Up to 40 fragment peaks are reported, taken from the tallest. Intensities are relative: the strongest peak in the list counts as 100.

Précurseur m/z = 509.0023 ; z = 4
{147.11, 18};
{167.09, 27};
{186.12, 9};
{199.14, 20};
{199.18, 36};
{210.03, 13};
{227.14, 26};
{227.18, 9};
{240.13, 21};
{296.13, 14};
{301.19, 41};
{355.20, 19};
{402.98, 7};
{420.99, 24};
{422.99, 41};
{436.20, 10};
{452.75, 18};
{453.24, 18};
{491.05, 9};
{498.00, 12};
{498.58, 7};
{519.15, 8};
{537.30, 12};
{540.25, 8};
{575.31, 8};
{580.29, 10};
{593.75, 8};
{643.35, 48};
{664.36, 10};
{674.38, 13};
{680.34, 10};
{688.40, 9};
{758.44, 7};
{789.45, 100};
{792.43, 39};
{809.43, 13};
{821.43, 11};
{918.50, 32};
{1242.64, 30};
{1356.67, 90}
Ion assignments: a1 = 167.09 | b2 = 296.13 | y11 3+ = 498.58 | b4 = 540.25 | y6 = 809.43 | y9 = 1242.64 | y10 = 1356.67
Hits:
  H[Carbamidomethyl]TPFHNNYRPQFYVR 30%
  [Carbamidomethyl]-HTPFHNNYRPQFYVR 10%
Precursor neutral mass: 2031.980 Da

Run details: Sampled organism(s): Flavobacterium johnsoniae. The digest was prepared with trypsin. The instrument used was Q Exactive Plus. Fragment m/z values are singly charged equivalents where a charge could be assigned, and as recorded otherwise.